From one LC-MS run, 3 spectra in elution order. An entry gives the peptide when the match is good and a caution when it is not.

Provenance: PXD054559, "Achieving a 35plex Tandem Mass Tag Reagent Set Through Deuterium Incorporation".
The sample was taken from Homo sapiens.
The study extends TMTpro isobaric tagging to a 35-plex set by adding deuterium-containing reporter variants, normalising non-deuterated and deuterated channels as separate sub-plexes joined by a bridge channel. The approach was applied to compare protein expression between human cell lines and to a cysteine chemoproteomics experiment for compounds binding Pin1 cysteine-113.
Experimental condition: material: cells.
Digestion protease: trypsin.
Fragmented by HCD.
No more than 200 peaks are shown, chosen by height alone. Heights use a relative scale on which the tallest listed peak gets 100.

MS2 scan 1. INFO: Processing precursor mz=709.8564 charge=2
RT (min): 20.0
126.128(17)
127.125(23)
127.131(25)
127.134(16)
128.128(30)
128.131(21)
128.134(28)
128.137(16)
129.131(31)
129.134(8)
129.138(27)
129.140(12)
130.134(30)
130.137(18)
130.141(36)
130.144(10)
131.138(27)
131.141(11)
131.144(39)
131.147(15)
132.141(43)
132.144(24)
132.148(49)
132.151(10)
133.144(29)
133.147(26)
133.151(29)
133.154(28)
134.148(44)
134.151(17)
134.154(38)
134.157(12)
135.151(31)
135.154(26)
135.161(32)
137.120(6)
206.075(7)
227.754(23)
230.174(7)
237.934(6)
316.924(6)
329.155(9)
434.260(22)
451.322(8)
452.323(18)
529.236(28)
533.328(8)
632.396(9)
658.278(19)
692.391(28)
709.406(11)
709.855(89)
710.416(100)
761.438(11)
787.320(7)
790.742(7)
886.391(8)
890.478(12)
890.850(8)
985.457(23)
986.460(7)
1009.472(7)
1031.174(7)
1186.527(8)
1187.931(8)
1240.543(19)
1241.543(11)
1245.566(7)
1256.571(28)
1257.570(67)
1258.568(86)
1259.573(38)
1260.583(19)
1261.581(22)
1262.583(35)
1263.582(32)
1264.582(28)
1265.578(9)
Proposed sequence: (tmtpro)-EVVEEAEN(-nh3)GR (70%) / other (30%)
Interpreted peaks:
- y(3), 329.155
- y(5), 529.236
- y(6), 658.278
- y(7), 787.320
- y(8), 886.391
- y(9), 985.457
- b(1), 434.260
- b(2), 533.328
- b(3), 632.396
- b(4), 761.438
- b(5), 890.478
- precursor²⁺, 709.855
- reporter ion, 126.128
- reporter ion, 127.125
- reporter ion, 127.131
- reporter ion, 127.134
- reporter ion, 128.128
- reporter ion, 128.131
- reporter ion, 128.134
- reporter ion, 128.137
- reporter ion, 129.131
- reporter ion, 129.134
- reporter ion, 129.138
- reporter ion, 129.140
- reporter ion, 130.134
- reporter ion, 130.137
- reporter ion, 130.141
- reporter ion, 130.144
- reporter ion, 131.138
- reporter ion, 131.141
- reporter ion, 131.144
- reporter ion, 131.147
- reporter ion, 132.141
- reporter ion, 132.144
- reporter ion, 132.148
- reporter ion, 132.151
- reporter ion, 133.144
- reporter ion, 133.147
- reporter ion, 133.151
- reporter ion, 133.154
- reporter ion, 134.148
- reporter ion, 134.151
- reporter ion, 134.154
- reporter ion, 134.157
- reporter ion, 135.151
- reporter ion, 135.154
- reporter ion, 135.161
- y(9) 13C, 986.460

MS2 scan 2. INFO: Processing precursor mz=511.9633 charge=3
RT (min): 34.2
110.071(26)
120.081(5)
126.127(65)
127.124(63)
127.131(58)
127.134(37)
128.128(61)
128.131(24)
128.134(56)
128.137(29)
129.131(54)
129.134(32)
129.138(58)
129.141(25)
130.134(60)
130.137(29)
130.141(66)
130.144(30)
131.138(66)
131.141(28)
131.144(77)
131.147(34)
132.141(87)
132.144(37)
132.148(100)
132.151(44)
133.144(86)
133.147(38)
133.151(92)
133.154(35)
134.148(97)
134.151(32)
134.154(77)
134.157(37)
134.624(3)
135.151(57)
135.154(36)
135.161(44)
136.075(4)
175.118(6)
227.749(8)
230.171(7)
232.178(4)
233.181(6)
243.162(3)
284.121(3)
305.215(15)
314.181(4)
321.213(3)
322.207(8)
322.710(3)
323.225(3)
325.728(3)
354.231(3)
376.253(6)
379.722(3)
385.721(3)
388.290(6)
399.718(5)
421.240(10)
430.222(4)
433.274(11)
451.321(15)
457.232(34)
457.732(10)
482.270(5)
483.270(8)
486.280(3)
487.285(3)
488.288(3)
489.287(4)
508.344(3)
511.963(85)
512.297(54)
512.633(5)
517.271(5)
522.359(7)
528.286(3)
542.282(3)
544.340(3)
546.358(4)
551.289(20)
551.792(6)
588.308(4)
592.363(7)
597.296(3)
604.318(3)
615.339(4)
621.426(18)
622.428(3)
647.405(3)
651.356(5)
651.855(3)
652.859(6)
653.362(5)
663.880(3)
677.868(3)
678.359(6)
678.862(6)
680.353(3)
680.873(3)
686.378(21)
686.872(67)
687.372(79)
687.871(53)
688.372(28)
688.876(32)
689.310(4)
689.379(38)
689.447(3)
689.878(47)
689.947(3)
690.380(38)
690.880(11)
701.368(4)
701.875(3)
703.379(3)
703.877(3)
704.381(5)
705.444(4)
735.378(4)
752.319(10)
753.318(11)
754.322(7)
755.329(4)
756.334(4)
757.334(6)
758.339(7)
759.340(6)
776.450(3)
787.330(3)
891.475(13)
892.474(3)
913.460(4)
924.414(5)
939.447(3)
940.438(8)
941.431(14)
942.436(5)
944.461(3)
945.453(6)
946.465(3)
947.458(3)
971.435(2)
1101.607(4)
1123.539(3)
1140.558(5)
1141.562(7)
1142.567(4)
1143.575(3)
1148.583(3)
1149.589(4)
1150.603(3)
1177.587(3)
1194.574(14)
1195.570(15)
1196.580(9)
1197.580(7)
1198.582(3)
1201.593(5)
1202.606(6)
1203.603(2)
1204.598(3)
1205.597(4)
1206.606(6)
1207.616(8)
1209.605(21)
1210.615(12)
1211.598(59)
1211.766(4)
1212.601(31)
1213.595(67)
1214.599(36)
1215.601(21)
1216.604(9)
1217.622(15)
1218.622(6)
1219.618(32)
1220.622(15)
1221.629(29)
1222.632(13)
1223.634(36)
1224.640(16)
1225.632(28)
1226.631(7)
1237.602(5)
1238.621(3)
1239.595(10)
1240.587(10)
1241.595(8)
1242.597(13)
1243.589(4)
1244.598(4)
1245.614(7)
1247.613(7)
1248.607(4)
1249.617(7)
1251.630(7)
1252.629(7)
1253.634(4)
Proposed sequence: (tmtpro)-QLTEDVAK(tmtpro) + a sodium ion in place of a proton (+21.982 Da) (site open) (40%) / other (60%)
Interpreted peaks:
- y(1), 451.321
- y(2), 522.359
- y(3), 621.426
- y(4)²⁺, 379.722
- y(7), 1101.607
- b(1), 433.274
- b(2), 546.358
- b(3), 647.405
- b(4), 776.450
- b(5), 913.460
- precursor³⁺, 511.963
- whole tag, 305.215
- reporter ion, 126.127
- reporter ion, 127.124
- reporter ion, 127.131
- reporter ion, 127.134
- reporter ion, 128.128
- reporter ion, 128.131
- reporter ion, 128.134
- reporter ion, 128.137
- reporter ion, 129.131
- reporter ion, 129.134
- reporter ion, 129.138
- reporter ion, 129.141
- reporter ion, 130.134
- reporter ion, 130.137
- reporter ion, 130.141
- reporter ion, 130.144
- reporter ion, 131.138
- reporter ion, 131.141
- reporter ion, 131.144
- reporter ion, 131.147
- reporter ion, 132.141
- reporter ion, 132.144
- reporter ion, 132.148
- reporter ion, 132.151
- reporter ion, 133.144
- reporter ion, 133.147
- reporter ion, 133.151
- reporter ion, 133.154
- reporter ion, 134.148
- reporter ion, 134.151
- reporter ion, 134.154
- reporter ion, 134.157
- reporter ion, 135.151
- reporter ion, 135.154
- reporter ion, 135.161
- precursor³⁺ 13C, 512.297
- precursor³⁺ 13C2, 512.633
- y(3) 13C, 622.428

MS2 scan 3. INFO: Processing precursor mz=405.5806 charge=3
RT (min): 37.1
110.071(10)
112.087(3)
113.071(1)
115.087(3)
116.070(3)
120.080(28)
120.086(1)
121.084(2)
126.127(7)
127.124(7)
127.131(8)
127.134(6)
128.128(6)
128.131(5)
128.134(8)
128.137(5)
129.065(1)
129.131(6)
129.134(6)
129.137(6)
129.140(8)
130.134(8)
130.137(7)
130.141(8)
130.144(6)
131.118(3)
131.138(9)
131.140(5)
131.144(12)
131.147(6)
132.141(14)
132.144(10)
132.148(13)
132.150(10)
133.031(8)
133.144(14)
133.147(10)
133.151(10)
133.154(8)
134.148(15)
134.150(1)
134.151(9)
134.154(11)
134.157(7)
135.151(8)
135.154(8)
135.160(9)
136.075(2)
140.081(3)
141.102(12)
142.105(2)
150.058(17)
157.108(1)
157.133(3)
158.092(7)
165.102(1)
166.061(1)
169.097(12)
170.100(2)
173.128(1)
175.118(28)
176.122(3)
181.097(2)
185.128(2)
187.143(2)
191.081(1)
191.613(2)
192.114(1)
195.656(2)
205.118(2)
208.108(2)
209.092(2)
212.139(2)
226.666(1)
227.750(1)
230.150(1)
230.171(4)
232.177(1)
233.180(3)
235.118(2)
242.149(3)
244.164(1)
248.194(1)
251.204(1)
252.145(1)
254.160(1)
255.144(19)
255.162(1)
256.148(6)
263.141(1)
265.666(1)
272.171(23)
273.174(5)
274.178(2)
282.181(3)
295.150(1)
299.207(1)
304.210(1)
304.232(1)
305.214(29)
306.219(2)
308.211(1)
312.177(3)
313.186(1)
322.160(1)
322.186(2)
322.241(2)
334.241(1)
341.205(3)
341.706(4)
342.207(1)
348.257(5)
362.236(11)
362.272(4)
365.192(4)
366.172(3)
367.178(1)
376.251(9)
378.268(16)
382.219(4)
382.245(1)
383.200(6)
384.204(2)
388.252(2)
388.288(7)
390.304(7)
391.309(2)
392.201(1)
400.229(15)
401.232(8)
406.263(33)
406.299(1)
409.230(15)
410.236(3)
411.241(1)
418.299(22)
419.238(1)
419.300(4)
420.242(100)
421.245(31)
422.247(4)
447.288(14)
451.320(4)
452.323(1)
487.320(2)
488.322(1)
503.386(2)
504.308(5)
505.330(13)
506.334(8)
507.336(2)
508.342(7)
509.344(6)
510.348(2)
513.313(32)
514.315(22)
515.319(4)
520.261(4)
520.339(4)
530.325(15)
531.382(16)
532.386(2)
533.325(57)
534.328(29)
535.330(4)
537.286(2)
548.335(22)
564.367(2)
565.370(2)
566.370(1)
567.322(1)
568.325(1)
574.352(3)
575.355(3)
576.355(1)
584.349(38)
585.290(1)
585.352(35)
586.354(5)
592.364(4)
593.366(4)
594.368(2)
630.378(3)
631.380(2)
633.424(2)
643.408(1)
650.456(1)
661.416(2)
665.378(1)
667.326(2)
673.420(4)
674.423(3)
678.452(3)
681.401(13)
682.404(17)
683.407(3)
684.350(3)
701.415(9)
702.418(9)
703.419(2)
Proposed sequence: (tmtpro)-DLPAIQPR via the M+1 peak (99%)
Interpreted peaks:
- y(1), 175.118
- y(2), 272.171
- y(3), 400.229
- y(4), 513.313
- y(5), 584.349
- y(6), 681.401
- y(6)²⁺, 341.205
- b(1), 420.242
- b(2), 533.325
- b(3), 630.378
- b(4), 701.415
- y(1)-H2O, 157.108
- y(1)-NH3, 158.092
- y(2)-H2O, 254.160
- y(2)-NH3, 255.144
- y(3)-H2O, 382.219
- y(3)-NH3, 383.200
- y(5)-NH3, 567.322
- a(2), 505.330
- a(4), 673.420
- internal PA-CO, 141.102
- internal AI-CO, 157.133
- internal PA, 169.097
- internal AI, 185.128
- internal IQ, 242.149
- internal LPA, 282.181
- internal AIQ, 313.186
- internal PAIQ, 410.236
- imm(R-NH3), 112.087
- whole tag, 305.214
- reporter ion, 126.127
- reporter ion, 127.124
- reporter ion, 127.131
- reporter ion, 127.134
- reporter ion, 128.128
- reporter ion, 128.131
- reporter ion, 128.134
- reporter ion, 128.137
- reporter ion, 129.131
- reporter ion, 129.134
- reporter ion, 129.137
- reporter ion, 129.140
- reporter ion, 130.134
- reporter ion, 130.137
- reporter ion, 130.141
- reporter ion, 130.144
- reporter ion, 131.138
- reporter ion, 131.140
- reporter ion, 131.144
- reporter ion, 131.147
- reporter ion, 132.141
- reporter ion, 132.144
- reporter ion, 132.148
- reporter ion, 132.150
- reporter ion, 133.144
- reporter ion, 133.147
- reporter ion, 133.151
- reporter ion, 133.154
- reporter ion, 134.148
- reporter ion, 134.150
- reporter ion, 134.151
- reporter ion, 134.154
- reporter ion, 134.157
- reporter ion, 135.151
- reporter ion, 135.154
- reporter ion, 135.160
- internal PA-CO 13C, 142.105
- internal PA 13C, 170.100
- y(1) 13C, 176.122
- y(2)-NH3 13C, 256.148
- y(2) 13C, 273.174
- y(2) 13C2, 274.178
- whole tag 13C, 306.219
- y(6)²⁺ 13C, 341.706
- y(6)²⁺ 13C2, 342.207
- y(3)-NH3 13C, 384.204
- y(3) 13C, 401.232
- internal PAIQ 13C, 411.241
- b(1) 13C, 421.245
- b(1) 13C2, 422.247
- a(2) 13C, 506.334
- a(2) 13C2, 507.336
- y(4) 13C, 514.315
- y(4) 13C2, 515.319
- b(2) 13C, 534.328
- b(2) 13C2, 535.330
- y(5)-NH3 13C, 568.325
- y(5) 13C, 585.352
- y(5) 13C2, 586.354
- b(3) 13C, 631.380
- a(4) 13C, 674.423
- y(6) 13C, 682.404
- y(6) 13C2, 683.407
- b(4) 13C, 702.418
- b(4) 13C2, 703.419